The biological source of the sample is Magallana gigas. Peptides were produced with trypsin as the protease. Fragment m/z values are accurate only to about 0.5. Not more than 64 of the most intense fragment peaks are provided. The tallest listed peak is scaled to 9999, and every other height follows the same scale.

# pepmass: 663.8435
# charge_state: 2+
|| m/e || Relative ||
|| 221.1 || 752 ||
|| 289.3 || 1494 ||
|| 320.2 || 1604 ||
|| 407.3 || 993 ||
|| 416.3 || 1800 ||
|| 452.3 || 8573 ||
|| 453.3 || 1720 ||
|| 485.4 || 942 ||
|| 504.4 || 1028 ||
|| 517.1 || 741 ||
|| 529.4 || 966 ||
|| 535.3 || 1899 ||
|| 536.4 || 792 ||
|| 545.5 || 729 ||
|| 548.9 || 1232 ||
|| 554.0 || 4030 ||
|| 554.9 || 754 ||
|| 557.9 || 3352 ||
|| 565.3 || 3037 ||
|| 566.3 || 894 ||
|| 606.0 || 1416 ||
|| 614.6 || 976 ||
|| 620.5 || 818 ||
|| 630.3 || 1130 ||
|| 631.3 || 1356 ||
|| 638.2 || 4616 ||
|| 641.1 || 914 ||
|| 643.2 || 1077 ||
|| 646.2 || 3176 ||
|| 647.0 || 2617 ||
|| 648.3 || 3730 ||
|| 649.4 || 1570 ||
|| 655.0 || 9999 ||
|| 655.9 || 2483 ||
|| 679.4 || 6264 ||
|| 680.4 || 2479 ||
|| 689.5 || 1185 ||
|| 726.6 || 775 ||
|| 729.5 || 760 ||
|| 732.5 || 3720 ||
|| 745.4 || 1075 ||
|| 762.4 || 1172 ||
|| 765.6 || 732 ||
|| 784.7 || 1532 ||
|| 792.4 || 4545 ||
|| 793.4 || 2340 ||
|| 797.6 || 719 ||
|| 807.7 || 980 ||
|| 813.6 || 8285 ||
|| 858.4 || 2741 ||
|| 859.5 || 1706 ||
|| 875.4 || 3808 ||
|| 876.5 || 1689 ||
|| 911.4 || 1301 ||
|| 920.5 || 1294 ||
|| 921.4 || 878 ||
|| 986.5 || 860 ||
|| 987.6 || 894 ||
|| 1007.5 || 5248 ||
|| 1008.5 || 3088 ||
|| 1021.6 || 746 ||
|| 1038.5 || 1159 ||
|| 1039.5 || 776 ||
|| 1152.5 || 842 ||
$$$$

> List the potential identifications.
GYVSQLNIYNR (99%)

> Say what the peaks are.
289.3 [y2] | 452.3 [y3] | 565.3 [y4] | 679.4 [y5] | 792.4 [y6] | 920.5 [y7] | 1007.5 [y8] | 504.4 [y8(2+)] | 554.0 [y9(2+)] | 221.1 [b2] | 320.2 [b3] | 535.3 [b5] | 648.3 [b6] | 762.4 [b7] | 875.4 [b8] | 1038.5 [b9] | 1152.5 [b10] | 630.3 [b6-18] | 631.3 [b6-17] | 745.4 [b7-17] | 858.4 [b8-17] | 1021.6 [b9-17] | 655.0 [precursor-18(2+)] | 453.3 [y3 iso1] | 536.4 [b5 iso1] | 566.3 [y4 iso1] | 649.4 [b6 iso1] | 680.4 [y5 iso1] | 793.4 [y6 iso1] | 859.5 [b8-17 iso1] | 876.5 [b8 iso1] | 921.4 [y7 iso1] | 1008.5 [y8 iso1] | 1039.5 [b9 iso1]